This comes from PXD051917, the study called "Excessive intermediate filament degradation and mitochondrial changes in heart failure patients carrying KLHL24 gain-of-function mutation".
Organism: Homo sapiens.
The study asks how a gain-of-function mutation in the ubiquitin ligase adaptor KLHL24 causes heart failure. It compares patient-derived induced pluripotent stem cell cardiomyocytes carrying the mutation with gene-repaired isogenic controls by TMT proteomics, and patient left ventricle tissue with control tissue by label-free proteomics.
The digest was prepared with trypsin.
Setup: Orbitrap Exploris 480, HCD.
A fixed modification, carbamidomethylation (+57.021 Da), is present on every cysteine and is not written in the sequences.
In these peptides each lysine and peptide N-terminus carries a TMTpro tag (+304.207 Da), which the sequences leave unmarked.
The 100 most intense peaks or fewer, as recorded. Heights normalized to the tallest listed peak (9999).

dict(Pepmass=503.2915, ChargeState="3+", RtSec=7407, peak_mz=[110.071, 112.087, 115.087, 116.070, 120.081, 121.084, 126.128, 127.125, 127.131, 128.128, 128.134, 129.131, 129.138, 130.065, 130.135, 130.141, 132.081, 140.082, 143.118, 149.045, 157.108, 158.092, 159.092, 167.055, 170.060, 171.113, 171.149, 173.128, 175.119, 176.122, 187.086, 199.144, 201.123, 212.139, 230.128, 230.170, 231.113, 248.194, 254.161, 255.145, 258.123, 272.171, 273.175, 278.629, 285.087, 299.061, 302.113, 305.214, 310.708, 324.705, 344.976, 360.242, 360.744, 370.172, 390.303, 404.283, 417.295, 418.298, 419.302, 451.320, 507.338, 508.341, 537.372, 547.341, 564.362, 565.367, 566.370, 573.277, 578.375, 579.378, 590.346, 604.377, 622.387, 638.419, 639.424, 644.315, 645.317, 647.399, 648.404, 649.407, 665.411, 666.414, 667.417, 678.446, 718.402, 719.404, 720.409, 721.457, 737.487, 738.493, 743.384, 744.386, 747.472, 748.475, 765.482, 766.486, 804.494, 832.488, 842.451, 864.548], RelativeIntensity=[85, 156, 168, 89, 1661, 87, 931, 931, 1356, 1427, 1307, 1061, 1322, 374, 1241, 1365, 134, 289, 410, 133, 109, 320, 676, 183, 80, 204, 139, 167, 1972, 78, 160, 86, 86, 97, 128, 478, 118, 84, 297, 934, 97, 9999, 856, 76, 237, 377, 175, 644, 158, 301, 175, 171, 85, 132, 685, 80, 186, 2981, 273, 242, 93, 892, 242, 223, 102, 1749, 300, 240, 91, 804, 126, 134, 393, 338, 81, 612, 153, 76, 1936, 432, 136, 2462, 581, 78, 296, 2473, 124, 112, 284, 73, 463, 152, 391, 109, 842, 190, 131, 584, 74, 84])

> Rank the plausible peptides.
LFTVVAWDPR (99%)

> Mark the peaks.
112.087 (imm(R-NH3)), 120.081 (imm(F)), 121.084 (imm(F) 13C), 126.128 (reporter ion), 127.125 (reporter ion), 127.131 (reporter ion), 128.128 (reporter ion), 128.134 (reporter ion), 129.131 (reporter ion), 129.138 (reporter ion), 130.135 (reporter ion), 130.141 (reporter ion), 143.118 (internal VA-CO), 157.108 (y1-H2O), 158.092 (y1-NH3), 159.092 (imm(W)), 171.113 (internal VA), 171.149 (internal VV-CO), 173.128 (internal TV-CO), 175.119 (y1), 176.122 (y1 13C), 199.144 (internal VV), 201.123 (internal TV), 230.128 (internal AW-CO), 254.161 (y2-H2O), 255.145 (y2-NH3), 258.123 (internal AW), 272.171 (y2), 273.175 (y2 13C), 278.629 (y4-NH3²⁺), 302.113 (internal WD), 305.214 (intact tag), 370.172 (y3-NH3), 390.303 (a1), 418.298 (b1), 419.302 (b1 13C), 537.372 (a2), 565.367 (b2), 566.370 (b2 13C), 573.277 (y4), 638.419 (a3), 639.424 (a3 13C), 644.315 (y5), 645.317 (y5 13C), 648.404 (b3-H2O), 649.407 (b3-H2O 13C), 666.414 (b3), 667.417 (b3 13C), 737.487 (a4), 738.493 (a4 13C), 743.384 (y6), 744.386 (y6 13C), 747.472 (b4-H2O), 748.475 (b4-H2O 13C), 765.482 (b4), 766.486 (b4 13C), 842.451 (y7), 864.548 (b5)
Another precursor seems to contribute: LWDLVAGK/3 at m/z 503.98, with 451.320 (y1), 508.341 (y2), 579.378 (y3), 604.377 (b2), 678.446 (y4), 719.404 (b3), 832.488 (b4)